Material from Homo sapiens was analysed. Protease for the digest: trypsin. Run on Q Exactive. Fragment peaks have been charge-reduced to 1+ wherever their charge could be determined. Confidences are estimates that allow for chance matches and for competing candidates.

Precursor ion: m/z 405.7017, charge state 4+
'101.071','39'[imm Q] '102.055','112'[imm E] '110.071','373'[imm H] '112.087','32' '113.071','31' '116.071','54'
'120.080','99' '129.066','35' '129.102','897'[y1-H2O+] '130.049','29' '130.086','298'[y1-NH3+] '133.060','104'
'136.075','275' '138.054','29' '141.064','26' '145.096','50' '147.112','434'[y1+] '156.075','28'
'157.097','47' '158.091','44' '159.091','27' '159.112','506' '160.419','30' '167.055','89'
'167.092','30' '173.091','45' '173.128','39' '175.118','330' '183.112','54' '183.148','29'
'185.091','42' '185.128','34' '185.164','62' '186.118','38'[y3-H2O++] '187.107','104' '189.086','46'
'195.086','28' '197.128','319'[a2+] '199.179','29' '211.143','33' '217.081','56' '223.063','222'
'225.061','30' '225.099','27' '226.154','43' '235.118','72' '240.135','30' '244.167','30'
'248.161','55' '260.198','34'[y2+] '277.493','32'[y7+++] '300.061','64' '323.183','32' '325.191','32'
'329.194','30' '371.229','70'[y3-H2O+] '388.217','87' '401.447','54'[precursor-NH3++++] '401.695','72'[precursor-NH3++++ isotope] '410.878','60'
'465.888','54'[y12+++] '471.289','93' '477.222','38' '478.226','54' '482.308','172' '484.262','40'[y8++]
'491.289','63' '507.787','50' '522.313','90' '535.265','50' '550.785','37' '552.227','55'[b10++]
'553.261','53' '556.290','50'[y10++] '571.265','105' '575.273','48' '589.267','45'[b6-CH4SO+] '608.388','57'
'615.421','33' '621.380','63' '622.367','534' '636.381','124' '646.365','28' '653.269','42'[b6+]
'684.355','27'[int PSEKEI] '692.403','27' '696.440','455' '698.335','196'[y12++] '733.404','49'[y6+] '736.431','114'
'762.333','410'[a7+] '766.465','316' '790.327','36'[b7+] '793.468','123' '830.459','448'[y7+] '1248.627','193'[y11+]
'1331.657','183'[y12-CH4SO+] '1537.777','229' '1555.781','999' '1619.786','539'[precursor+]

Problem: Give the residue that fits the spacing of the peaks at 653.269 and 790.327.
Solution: The peaks are 137.058 apart, matching histidine (H) with residue mass 137.059.

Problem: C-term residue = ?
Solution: Lysine [K].

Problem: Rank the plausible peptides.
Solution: [-17.0265]-QLM[+15.9949]HSGHPSEKEIK
Conf.: high
Other candidates: none close

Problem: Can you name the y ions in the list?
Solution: y1, y2, y6, y7, y8, y10, y11 and y12.

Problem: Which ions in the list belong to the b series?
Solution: b6, b7 and b10.